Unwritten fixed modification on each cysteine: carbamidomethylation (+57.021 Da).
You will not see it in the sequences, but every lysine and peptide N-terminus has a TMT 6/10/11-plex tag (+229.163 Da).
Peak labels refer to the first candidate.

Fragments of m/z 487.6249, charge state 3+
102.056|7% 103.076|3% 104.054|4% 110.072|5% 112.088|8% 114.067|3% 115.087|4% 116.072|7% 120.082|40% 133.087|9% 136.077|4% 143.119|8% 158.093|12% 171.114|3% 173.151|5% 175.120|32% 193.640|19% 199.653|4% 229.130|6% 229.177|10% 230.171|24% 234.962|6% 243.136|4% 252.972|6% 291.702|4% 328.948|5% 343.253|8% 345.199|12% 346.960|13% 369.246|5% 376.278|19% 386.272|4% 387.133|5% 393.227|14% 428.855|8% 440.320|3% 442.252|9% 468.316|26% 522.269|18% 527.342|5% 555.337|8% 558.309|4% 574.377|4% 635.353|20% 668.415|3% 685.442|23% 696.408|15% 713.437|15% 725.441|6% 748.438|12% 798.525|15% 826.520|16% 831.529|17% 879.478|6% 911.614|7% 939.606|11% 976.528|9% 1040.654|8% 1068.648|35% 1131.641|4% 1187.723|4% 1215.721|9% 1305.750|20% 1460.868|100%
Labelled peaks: 1460.868 (precursor) | 120.082 (imm(F)) | 1068.648 (b7) | 175.120 (y1) | 468.316 (b2-NH3) | 230.171 (whole tag) | 685.442 (a4) | 635.353 (y5) | 193.640 (b1 2+) | 522.269 (y4) | 826.520 (b5) | 798.525 (a5) | 713.437 (b4) | 696.408 (b4-NH3) | 393.227 (y3) | 748.438 (y6) | 158.093 (y1-NH3) | 939.606 (b6) | 976.528 (y8) | 1215.721 (b8) | 112.088 (imm(R-NH3)) | 1040.654 (a7) | 102.056 (imm(E)) | 911.614 (a6) | 229.130 (y2-NH3) | 879.478 (y7) | 291.702 (b3 2+) | 243.136 (internal LE) | 386.272 (b1) | 1187.723 (a8) | 104.054 (imm(M))
Suggested sequence: RVPMLLEFAR (near certain, 99%)
Calculated monoisotopic mass: 1459.8536 Da
Mass error: -0.5 ppm
Explained intensity: 69%
Neutral mass: 1459.853 Da
Order taken from the database: none

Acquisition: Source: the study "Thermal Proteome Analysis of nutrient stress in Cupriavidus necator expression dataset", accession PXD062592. Origin (species): Cupriavidus necator H16. The sample: strain: H16; material: cells. The sample was digested using trypsin. Instrument | Q Exactive. Fragment m/z values are singly charged equivalents where a charge could be assigned, and as recorded otherwise.